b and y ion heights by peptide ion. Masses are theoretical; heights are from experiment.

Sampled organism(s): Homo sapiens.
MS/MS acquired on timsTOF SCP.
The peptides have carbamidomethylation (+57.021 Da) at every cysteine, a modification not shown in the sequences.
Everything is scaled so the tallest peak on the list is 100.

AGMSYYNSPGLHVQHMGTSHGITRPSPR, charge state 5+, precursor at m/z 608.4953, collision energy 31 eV
272.1717 60 y2
442.2591 61 y8++
456.2565 67 y4
554.3045 55 y10++
604.8284 49 y11++
633.3391 100 y12++
673.2650 22 b6
698.8593 53 y13++
713.4053 36 y6
767.3888 47 y14++
787.3079 31 b7
826.4894 4 y7
831.4181 42 y15++
880.9523 31 y16++
949.4818 62 y17++
1006.0238 44 y18++
1126.5769 46 y21++

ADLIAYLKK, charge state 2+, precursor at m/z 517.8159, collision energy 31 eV
388.2918 100 y3
551.3552 31 y4
622.3923 45 y5
735.4763 60 y6
760.4240 46 b7

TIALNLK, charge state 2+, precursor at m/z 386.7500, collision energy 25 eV
260.1969 100 y2
286.1761 61 b3
487.3239 64 y4
558.3610 68 y5
671.4450 43 y6

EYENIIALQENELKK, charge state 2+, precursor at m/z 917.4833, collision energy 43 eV
293.1132 70 b2
388.2918 87 y3
422.1558 100 b3
517.3344 69 y4
536.1987 74 b4
631.3774 53 y5
649.2828 72 b5
760.4199 50 y6
762.3668 60 b6
833.4039 31 b7
888.4785 66 y7
946.4880 42 b8
1001.5626 53 y8
1072.5997 98 y9
1185.6837 62 y10

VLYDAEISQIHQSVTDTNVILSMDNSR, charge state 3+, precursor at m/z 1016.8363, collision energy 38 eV
376.2231 83 b3
491.2209 80 y4
491.2500 42 b4
709.2933 71 y6
733.3512 58 y13++
792.4069 74 b14++
822.3774 51 y7
958.9601 100 y17++
1114.0657 97 b20++
1170.6077 35 b21++

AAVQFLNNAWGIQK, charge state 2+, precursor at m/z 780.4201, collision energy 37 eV
242.1499 57 b3
275.1714 78 y2
370.2085 58 b4
388.2554 77 y3
445.2769 30 y4
517.2769 70 b5
630.3610 42 b6
631.3562 100 y5
702.3933 76 y6
744.4039 43 b7
816.4363 45 y7
858.4468 37 b8
929.4839 42 b9
930.4792 60 y8
1043.5632 27 y9
1115.5632 44 b10
1190.6317 50 y10
1318.6903 13 y11

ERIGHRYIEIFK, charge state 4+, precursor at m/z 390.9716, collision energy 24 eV
294.1812 60 y2
375.2119 59 b6++
406.7313 100 y6++
456.2565 69 b4
484.7818 75 y7++
513.2856 62 b8++
536.3079 54 y4
577.8069 67 b9++
593.3154 18 b5
649.3920 37 y5

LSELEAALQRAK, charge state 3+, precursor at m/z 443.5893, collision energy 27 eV
330.1660 53 b3
379.2376 97 y7++
443.2500 89 b4
443.7589 66 y8++
500.3009 79 y9++
502.3096 77 y4
564.8222 56 y10++
608.3383 71 y11++
615.3937 50 y5
686.4308 35 y6
714.3668 33 b7
757.4679 100 y7
886.5105 82 y8
999.5945 35 y9

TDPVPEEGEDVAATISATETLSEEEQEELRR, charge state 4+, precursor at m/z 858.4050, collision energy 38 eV
314.1347 13 b3
413.2031 63 b4
444.3041 41 y3
824.3947 60 y13++
953.9531 79 y16++
1061.0189 77 y18++
1069.4320 100 b10
1168.5005 36 b11
1239.5376 25 b12

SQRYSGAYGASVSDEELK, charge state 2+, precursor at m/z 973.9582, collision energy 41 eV
260.1969 59 y2
389.2395 60 y3
518.2820 92 y4
622.2944 100 b5
633.3090 46 y5
720.3410 7 y6
913.4163 81 b8

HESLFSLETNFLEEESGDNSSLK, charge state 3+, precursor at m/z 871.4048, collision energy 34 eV
467.2249 51 b4
472.2296 62 b8++
579.7749 85 b10++
614.2933 23 b5
653.3091 65 b11++
654.3017 100 y12++
663.3308 61 y6
701.3253 81 b6
709.8512 79 b12++
720.3522 56 y7
774.3724 6 b13++
807.3843 83 y8
814.4094 42 b7
835.3812 7 y15++
1065.4695 45 y10
1194.5121 37 y11
1307.5961 45 y12

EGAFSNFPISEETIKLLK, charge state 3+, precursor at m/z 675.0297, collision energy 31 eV
358.2574 89 y6++
635.8845 68 y11++
709.4187 100 y12++
715.5076 51 y6
766.4401 81 y13++
809.9562 78 y14++
844.5502 35 y7
883.4904 90 y15++
1060.6249 61 y9

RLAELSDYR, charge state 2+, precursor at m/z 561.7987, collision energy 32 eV
338.1823 100 y2
341.2296 10 b3
453.2092 3 y3
470.2722 26 b4
540.2413 36 y4
583.3562 34 b5
653.3253 33 y5
782.3679 18 y6
785.4152 66 b7
853.4050 14 y7
966.4891 23 y8